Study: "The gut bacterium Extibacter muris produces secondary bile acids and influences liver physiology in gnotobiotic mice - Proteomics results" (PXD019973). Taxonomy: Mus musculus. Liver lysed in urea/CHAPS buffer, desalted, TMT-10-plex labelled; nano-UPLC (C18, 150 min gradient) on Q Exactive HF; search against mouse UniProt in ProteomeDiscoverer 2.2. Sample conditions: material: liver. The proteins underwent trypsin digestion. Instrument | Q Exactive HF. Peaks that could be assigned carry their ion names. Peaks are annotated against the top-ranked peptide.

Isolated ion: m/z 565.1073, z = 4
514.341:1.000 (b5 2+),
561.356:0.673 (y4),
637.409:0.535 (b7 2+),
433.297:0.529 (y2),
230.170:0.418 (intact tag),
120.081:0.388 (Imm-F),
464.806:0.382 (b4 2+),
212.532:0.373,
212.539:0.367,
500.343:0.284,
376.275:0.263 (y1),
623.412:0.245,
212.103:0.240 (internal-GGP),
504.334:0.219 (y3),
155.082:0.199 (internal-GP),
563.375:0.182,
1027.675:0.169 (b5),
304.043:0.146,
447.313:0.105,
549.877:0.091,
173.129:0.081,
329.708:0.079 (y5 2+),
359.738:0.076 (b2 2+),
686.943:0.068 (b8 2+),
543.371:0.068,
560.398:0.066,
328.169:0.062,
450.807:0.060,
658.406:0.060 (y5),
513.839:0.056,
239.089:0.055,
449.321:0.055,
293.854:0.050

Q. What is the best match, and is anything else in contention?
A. [TMT6plex]-MK[TMT6plex]PLVVFVLGGPGAGK[TMT6plex]
Probability correct: 0.99

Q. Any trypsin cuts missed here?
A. Missed cleavages: none.

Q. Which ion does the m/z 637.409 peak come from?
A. m/z 637.409 = b7 2+; the first 7 residues (MKPLVVF), charge 2+.

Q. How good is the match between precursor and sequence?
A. The computed m/z is 565.1073; the error is therefore 0.0 ppm.